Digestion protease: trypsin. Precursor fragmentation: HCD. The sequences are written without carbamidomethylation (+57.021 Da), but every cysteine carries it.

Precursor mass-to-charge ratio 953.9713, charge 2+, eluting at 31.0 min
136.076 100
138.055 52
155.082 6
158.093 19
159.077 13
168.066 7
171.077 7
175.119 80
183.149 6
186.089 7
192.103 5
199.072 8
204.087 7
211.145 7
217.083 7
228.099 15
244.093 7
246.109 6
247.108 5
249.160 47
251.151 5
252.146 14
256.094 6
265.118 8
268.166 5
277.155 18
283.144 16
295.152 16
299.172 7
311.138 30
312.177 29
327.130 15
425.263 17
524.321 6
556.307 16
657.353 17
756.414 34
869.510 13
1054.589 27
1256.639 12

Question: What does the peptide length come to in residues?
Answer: The peptide has 17 residues.

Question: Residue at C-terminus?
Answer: Arginine, symbol R.

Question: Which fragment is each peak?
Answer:
Y immonium: 136.076
y1-NH3: 158.093
internal-TG: 159.077
y1: 175.119
internal-GQ: 186.089
internal-SE-H2O: 199.072
internal-SE: 217.083
internal-TGS-H2O: 228.099
internal-TGS: 246.109
internal-YT-H2O: 247.108
a2: 249.160
internal-IH: 251.151
internal-YT: 265.118
b2: 277.155
y2-NH3: 295.152
internal-GQI: 299.172
y2: 312.177
y3: 425.263
y4: 556.307
y5: 657.353
y6: 756.414
y7: 869.510
y9: 1054.589
y11: 1256.639

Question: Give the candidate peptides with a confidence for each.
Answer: IYTGSESDGQIVTMIHR
How sure: almost certain, 99%
Competing matches: none

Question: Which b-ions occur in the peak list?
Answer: b2.

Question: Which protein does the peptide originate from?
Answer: FRAS1-related extracellular matrix protein 2 (FREM2, Q5SZK8), residues 2136 to 2152.